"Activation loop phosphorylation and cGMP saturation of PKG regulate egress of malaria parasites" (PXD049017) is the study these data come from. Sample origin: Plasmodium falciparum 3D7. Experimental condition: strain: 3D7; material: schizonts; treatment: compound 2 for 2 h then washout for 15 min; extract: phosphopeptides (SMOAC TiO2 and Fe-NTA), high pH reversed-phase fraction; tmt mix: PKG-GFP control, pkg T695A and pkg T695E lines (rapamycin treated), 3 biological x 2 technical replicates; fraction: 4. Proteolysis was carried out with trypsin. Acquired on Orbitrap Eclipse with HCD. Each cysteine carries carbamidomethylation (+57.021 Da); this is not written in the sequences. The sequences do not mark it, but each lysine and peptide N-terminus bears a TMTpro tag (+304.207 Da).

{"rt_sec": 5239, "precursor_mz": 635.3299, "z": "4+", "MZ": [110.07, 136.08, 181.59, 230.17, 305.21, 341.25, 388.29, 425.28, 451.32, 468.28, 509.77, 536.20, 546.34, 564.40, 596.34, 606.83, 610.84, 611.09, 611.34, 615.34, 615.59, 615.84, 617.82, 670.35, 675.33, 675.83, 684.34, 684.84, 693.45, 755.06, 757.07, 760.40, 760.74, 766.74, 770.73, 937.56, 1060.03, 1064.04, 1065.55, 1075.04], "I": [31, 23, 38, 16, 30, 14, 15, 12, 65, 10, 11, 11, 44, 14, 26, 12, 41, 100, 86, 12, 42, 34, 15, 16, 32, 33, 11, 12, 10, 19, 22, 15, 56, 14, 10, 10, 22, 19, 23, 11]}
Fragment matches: y1 +K = 451.32, y2 +I = 564.40, y3 +E = 693.45, y4++ +R = 425.28, y6++ +IE = 546.34, b1 +Y = 468.28, b2 +Q = 596.34, b5++ +HER = 509.77, b7-H3PO4++ = 617.82, b8-H3PO4++ = 675.33, p-H3PO4++++ = 610.84, imm H = 110.07, imm Y = 136.08, cleaved tag = 305.21, p-H3PO4++++ M+1 = 611.09, p-H3PO4++++ M+2 = 611.34, b8-H3PO4++ M+1 = 675.83
Candidate: YQHERFS(+79.97)DIEREIK (99%)
Modifications: phosphorylation on S7
Elemental formula: C97[13C]14H175N26[15N]4O35P
Error: -0.8 ppm
Explained intensity: 56%
Protein: Pre-mRNA splicing factor, putative (PF3D7_0403200, Q8I1Z8)
Residues: 243-256
Protein's organism: Plasmodium falciparum
Neutral mass: 2537.290 Da
Order taken from the database: H3-R5, F6-D8, I9-E10